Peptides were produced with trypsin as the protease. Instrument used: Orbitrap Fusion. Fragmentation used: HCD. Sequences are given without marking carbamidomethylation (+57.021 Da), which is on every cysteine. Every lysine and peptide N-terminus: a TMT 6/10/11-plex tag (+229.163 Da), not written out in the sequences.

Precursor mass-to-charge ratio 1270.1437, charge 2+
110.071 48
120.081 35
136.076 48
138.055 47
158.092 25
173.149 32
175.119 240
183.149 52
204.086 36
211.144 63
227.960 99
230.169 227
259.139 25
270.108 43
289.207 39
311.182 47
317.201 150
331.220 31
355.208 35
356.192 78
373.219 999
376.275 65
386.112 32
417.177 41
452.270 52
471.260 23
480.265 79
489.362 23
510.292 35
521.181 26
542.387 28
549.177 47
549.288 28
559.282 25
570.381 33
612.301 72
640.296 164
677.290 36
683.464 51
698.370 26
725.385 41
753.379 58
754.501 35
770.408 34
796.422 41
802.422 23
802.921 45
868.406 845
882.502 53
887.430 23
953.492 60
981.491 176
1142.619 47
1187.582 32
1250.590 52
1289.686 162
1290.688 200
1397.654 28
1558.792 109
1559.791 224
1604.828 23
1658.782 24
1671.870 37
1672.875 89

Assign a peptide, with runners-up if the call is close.
SYCLDIPGDFPYPIIADPTR
Chance of being right: 99%
Other possibilities: none in contention

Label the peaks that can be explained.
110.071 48 ?
120.081 35 Imm-F
136.076 48 Imm-Y
138.055 47 ?
158.092 25 y1-NH3
173.149 32 ?
175.119 240 y1
183.149 52 int. IP-CO
204.086 36 ?
211.144 63 int. IP
227.960 99 ?
230.169 227 cleaved tag
259.139 25 y2-NH3
270.108 43 int. PGD
289.207 39 a1
311.182 47 ?
317.201 150 b1
331.220 31 ?
355.208 35 y3-H2O
356.192 78 y3-NH3
373.219 999 y3
376.275 65 ?
386.112 32 ?
417.177 41 int. PGDF
452.270 52 a2
471.260 23 int. PYPI
480.265 79 b2
489.362 23 ?
510.292 35 int. PIIAD
521.181 26 ?
542.387 28 ?
549.177 47 ?
549.288 28 ?
559.282 25 y5
570.381 33 ?
612.301 72 a3
640.296 164 b3
677.290 36 int. PGDFPY
683.464 51 ?
698.370 26 ?
725.385 41 a4
753.379 58 b4
754.501 35 ?
770.408 34 ?
796.422 41 ?
802.422 23 ?
802.921 45 ?
868.406 845 b5
882.502 53 y8
887.430 23 ?
953.492 60 a6
981.491 176 b6
1142.619 47 y10
1187.582 32 ?
1250.590 52 b9
1289.686 162 y11
1290.688 200 y11 M+1
1397.654 28 b10
1558.792 109 y14
1559.791 224 ?
1604.828 23 ?
1658.782 24 ?
1671.870 37 y15
1672.875 89 ?

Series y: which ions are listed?
y1, y3, y5, y8, y10, y11, y14 and y15.